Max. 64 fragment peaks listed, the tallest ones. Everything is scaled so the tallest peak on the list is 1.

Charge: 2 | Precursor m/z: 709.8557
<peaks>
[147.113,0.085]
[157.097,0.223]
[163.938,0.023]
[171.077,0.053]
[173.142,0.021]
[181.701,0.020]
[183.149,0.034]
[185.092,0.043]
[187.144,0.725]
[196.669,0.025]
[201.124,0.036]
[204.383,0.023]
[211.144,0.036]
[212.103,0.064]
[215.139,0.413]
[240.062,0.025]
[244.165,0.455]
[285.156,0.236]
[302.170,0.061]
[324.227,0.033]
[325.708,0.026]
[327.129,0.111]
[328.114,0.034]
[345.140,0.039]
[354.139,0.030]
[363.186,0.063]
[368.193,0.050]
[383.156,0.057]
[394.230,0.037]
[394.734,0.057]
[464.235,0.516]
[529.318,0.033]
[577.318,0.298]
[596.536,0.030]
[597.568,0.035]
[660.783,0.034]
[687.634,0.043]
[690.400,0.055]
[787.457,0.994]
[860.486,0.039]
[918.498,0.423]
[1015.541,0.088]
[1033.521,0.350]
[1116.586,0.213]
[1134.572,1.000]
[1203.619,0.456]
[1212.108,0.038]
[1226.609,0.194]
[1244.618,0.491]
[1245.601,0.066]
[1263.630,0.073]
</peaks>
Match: GVQTDMPIITSEK (confidence 0.90)
Modifications: none
Calculated mass: 1417.7123 Da
Precursor error: -10.9 ppm
Bonds covered: 10 of 12
Protein match: tRNA-splicing endonuclease subunit Sen2 (Tsen2, Q6P7W5)
Position in protein: 91-103
Order taken from the database: G1-V2, S11-E12
Peak identities:
147.113 → y1
157.097 → b2
183.149 → internal-PI-28
187.144 → internal-IT-28
211.144 → internal-PI
215.139 → internal-IT
285.156 → b3
302.170 → internal-ITS
324.227 → internal-PII
327.129 → internal-QTD-18
345.140 → internal-QTD
363.186 → y3
368.193 → b4-18
394.230 → y7^2
464.235 → y4
577.318 → y5
690.400 → y6
787.457 → y7
918.498 → y8
1033.521 → y9
1134.572 → y10
1244.618 → y11-18
1245.601 → y11-17

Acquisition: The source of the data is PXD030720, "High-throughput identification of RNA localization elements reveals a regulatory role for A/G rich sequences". Source organism: Mus musculus. Recorded for this sample: material: RNA pull-down eluate from differentiated neuronal cell lysate; extract: desthiobiotinylated RNA affinity purification. The peptides come from proteins digested with trypsin. Acquisition was done on Q Exactive HF. Where isotope peaks gave a fragment's charge, it was converted to its singly charged m/z.